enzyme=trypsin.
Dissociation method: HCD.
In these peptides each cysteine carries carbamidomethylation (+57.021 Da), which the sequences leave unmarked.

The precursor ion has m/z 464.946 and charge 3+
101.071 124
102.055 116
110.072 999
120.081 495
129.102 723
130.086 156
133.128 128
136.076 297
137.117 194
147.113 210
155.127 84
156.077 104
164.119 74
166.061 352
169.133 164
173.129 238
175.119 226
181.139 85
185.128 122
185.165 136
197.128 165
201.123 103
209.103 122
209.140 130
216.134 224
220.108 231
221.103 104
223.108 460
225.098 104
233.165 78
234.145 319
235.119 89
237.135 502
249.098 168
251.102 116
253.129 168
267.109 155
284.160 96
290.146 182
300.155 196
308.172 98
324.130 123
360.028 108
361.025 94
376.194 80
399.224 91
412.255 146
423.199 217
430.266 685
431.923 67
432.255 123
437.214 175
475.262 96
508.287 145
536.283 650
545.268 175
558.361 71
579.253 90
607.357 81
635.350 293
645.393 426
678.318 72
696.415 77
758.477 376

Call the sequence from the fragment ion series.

The neutral mass is 1391.816 Da for the 3+ precursor at m/z 464.946.

For the y series, read from the C-terminus and start from water plus a proton (19.018):
y1 147.113: +128.095 = K
y2 234.145: +87.032 = S
y4 430.266: +196.121 = possibly P + V
y5 558.361: +128.095 = K
y6 645.393: +87.032 = S
y7 758.477: +113.084 = L/I
From the final y ion to the whole peptide (MH+): 634.35 = unidentified residues

b series, read from the N-terminus, beginning at a proton (1.007):
b2 237.135: +236.128 = possibly H + V
b3 308.172: +71.037 = A
b4 423.199: +115.027 = D
b5 536.283: +113.084 = L/I
b6 635.350: +99.067 = V

Partial sequence: [gap 236.128]ADLVLSK[gap 196.121]SK. Each L may be isoleucine.

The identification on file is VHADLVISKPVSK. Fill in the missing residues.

- VH: calculated 236.127, observed 236.128
- PV: calculated 196.121, observed 196.121
Total: 1391.814 Da calculated, 1391.816 Da from the precursor.

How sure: 0.99
Annotation: 110.072 = imm H | 129.102 = y(1)-H2O | 130.086 = y(1)-NH3 | 147.113 = y(1) | 169.133 = int PV-CO | 173.129 = int IS-CO | 197.128 = int PV | 201.123 = int IS | 209.103 = int HA | 209.140 = a(2) | 216.134 = y(2)-H2O | 234.145 = y(2) | 237.135 = b(2) | 284.160 = int PVS | 300.155 = int ADL | 308.172 = b(3) | 324.130 = int HAD | 399.224 = int ADLV | 412.255 = y(4)-H2O | 423.199 = b(4) | 430.266 = y(4) | 431.923 = y(12)³⁺ | 437.214 = int HADL | 508.287 = a(5) | 536.283 = b(5) | 558.361 = y(5) | 607.357 = a(6) | 635.350 = b(6) | 645.393 = y(6) | 758.477 = y(7)